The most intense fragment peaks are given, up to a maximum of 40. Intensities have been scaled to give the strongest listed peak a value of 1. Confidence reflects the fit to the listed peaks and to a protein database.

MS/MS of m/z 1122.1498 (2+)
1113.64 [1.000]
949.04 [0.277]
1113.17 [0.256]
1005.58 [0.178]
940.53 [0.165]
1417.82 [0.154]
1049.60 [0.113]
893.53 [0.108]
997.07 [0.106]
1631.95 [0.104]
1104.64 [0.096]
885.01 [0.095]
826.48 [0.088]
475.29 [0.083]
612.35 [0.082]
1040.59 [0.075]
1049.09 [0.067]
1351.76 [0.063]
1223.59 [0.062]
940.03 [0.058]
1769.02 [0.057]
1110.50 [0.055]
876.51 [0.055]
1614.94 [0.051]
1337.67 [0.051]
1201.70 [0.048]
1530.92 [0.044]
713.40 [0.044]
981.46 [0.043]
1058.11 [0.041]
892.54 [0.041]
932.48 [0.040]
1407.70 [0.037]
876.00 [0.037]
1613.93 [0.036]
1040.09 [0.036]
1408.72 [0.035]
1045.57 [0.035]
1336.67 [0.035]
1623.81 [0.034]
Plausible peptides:
* QGGLGPIRIPLLSDLTHQISK | fairly high
Chemical formula: C100H171N29O29 | Precursor error: +2.4 ppm | Intensity explained: 74% | Backbone bonds with an ion: 8 of 20 | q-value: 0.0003 | Source protein: Peroxiredoxin-4 (PRDX4, Q13162) | Position in protein: 166-186 | Precursor neutral mass: 2242.285 Da | Order taken from the database: Q1-I9, P10-D14
Fragment annotation:
1113.64 [1.000] "precursor-NH3²⁺"
949.04 [0.277] "b18²⁺"
1113.17 [0.256] "?"
1005.58 [0.178] "b19²⁺"
940.53 [0.165] "b18-NH3²⁺"
1417.82 [0.154] "b14"
1049.60 [0.113] "b20²⁺ 13C"
893.53 [0.108] "?"
997.07 [0.106] "b19-NH3²⁺"
1631.95 [0.104] "b16"
1104.64 [0.096] "?"
885.01 [0.095] "b17²⁺"
826.48 [0.088] "y7"
475.29 [0.083] "y4"
612.35 [0.082] "y5"
1040.59 [0.075] "b20-NH3²⁺"
1049.09 [0.067] "b20²⁺"
1351.76 [0.063] "y12"
1223.59 [0.062] "?"
940.03 [0.058] "b18-H2O²⁺"
1769.02 [0.057] "b17"
1110.50 [0.055] "?"
876.51 [0.055] "b17-H2O²⁺ 13C"
1614.94 [0.051] "b16-NH3"
1337.67 [0.051] "?"
1201.70 [0.048] "?"
1530.92 [0.044] "?"
713.40 [0.044] "y6"
981.46 [0.043] "?"
1058.11 [0.041] "?"
892.54 [0.041] "b9"
932.48 [0.040] "?"
1407.70 [0.037] "?"
876.00 [0.037] "b17-H2O²⁺"
1613.93 [0.036] "?"
1040.09 [0.036] "b20-H2O²⁺"
1408.72 [0.035] "?"
1045.57 [0.035] "?"
1336.67 [0.035] "?"
1623.81 [0.034] "?"

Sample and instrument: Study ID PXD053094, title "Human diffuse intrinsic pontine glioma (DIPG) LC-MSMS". Organism(s): Homo sapiens. Experimental condition: material: anti-Flag immunoprecipitate from whole-cell lysate; extract: Flag affinity pull-down, SDS-PAGE gel bands. Peptides were produced with trypsin as the protease. For these measurements the instrument was Q Exactive HF and fragmentation was done by HCD.